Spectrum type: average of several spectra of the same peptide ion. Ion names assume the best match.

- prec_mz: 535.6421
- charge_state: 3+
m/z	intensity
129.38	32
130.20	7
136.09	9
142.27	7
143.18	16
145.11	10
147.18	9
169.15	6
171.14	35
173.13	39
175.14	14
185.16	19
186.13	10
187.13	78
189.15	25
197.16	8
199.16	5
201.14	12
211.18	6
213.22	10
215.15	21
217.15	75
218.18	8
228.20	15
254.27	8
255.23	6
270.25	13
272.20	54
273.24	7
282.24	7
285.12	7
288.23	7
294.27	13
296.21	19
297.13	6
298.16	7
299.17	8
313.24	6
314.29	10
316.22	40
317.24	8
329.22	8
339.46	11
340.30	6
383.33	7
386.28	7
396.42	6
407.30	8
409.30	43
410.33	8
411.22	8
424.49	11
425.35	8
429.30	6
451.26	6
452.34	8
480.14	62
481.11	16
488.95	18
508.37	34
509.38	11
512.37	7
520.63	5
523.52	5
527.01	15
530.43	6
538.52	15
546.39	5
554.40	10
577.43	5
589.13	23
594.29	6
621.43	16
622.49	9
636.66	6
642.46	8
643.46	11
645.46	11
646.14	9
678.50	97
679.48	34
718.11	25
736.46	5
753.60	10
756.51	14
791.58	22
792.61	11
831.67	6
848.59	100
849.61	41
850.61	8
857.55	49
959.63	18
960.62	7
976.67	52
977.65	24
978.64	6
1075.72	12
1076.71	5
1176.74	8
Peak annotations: y1 +R 175.14, y2 +P 272.20, y3 +H 409.30, y4 +V 508.37, y5 +L 621.43, y6 +G 678.50, y7 +L 791.58, y7++ 396.42, y8 +G 848.59, y9 +Q 976.67, y9++ 488.95, y10 +V 1075.72, y10++ 538.52, y11 +T 1176.74, y11++ 589.13, y12++ +L 645.46, b2 +TD 217.15, b3 +V 316.22, b4 +L 429.30, b5 +T 530.43, y2-H2O 254.27, y9-NH3 959.63, b2-H2O 199.16, b3-H2O 298.16, b5-H2O 512.37, a2 189.15, a3 288.23, y3 isotope 410.33, y4 isotope 509.38, y6 isotope 679.48, y7 isotope 792.61, y8 isotope 849.61, y9-NH3 isotope 960.62, y9 isotope 977.65, y10 isotope 1076.71
Match: TDVLTVQGLGLVHPR
Conf.: high, 99%
Also possible: nothing close
Mods: none

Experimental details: The sample derives from Zea mays. The spectra were recorded with HCD fragmentation. MS2 resolution: low (0.5 m/z tolerance).